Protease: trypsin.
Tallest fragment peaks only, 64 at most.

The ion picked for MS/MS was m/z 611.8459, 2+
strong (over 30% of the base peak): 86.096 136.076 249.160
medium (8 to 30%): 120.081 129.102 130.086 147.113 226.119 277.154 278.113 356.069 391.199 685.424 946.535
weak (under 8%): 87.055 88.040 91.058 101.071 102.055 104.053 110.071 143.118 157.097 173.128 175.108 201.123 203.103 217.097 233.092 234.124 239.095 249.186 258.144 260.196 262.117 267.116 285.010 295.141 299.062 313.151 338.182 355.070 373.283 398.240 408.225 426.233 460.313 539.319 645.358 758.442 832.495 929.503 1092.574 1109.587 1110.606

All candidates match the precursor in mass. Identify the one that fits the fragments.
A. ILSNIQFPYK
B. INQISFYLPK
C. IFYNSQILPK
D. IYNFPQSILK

D = IYNFPQSILK. Series b and y, matched ions: 2 for A, 2 for B, 3 for C and 10 for D.

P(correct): 99%
Marked peaks: 86.096 (imm(L/I)); 87.055 (imm(N)); 101.071 (imm(Q)); 120.081 (imm(F)); 129.102 (y1-H2O); 130.086 (y1-NH3); 136.076 (imm(Y)); 147.113 (y1); 173.128 (internal SI-CO); 201.123 (internal SI); 226.119 (internal PQ); 234.124 (internal NF-CO); 249.160 (a2); 260.196 (y2); 262.117 (internal NF); 277.154 (b2); 278.113 (internal YN); 295.141 (internal PQS-H2O); 313.151 (internal PQS); 373.283 (y3); 391.199 (b3); 426.233 (internal PQSI); 460.313 (y4); 539.319 (internal PQSIL); 685.424 (y6); 832.495 (y7); 929.503 (y8-NH3); 946.535 (y8); 1092.574 (y9-NH3); 1109.587 (y9)